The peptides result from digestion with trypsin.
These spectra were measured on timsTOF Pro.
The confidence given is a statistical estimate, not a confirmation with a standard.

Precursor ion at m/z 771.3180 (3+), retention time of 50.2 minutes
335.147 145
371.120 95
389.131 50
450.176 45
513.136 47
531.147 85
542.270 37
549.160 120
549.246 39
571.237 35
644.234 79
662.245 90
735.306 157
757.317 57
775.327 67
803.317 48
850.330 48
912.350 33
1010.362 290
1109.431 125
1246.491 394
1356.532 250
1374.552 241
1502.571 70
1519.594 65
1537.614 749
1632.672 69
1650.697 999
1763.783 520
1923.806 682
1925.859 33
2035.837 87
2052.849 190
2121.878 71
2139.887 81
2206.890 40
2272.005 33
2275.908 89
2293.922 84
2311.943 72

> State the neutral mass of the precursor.
Multiplying (m/z − 1.00728) by 3 gives a neutral mass of 2310.932 Da.

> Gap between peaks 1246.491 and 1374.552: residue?
A residue mass of 128.059, that of glutamine (Q), matches the observed gap of 128.061.

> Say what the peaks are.
335.147 (y2) | 371.120 (b4-H2O) | 389.131 (b4) | 450.176 (y3) | 531.147 (b5-H2O) | 542.270 (int. LYQH) | 549.160 (b5) | 549.246 (y4) | 644.234 (b6-H2O) | 662.245 (b6) | 735.306 (y6) | 757.317 (b7-H2O) | 775.327 (b7) | 850.330 (y7) | 1010.362 (y8) | 1109.431 (y9) | 1246.491 (y10) | 1356.532 (y11-H2O) | 1374.552 (y11) | 1519.594 (y12-H2O) | 1537.614 (y12) | 1632.672 (y13-H2O) | 1650.697 (y13) | 1763.783 (y14) | 1923.806 (y15) | 2035.837 (y16-NH3) | 2052.849 (y16) | 2121.878 (y17-H2O) | 2139.887 (y17) | 2311.943 (p)

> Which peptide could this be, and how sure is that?
DGSEC(cam)ILYQHVC(cam)DGEVDC(cam)R
Match probability: 99%

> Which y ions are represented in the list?
y2, y3, y4, y6, y7, y8, y9, y10, y11, y12, y13, y14, y15, y16 and y17.

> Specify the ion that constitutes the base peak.
The identity of the m/z 1650.697 peak is y13: the last 13 residues (LYQHVCDGEVDCR), charge 1+.

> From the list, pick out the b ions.
b4, b5, b6 and b7.

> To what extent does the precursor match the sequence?
The theoretical m/z is 771.3174, which gives an error of +0.8 ppm.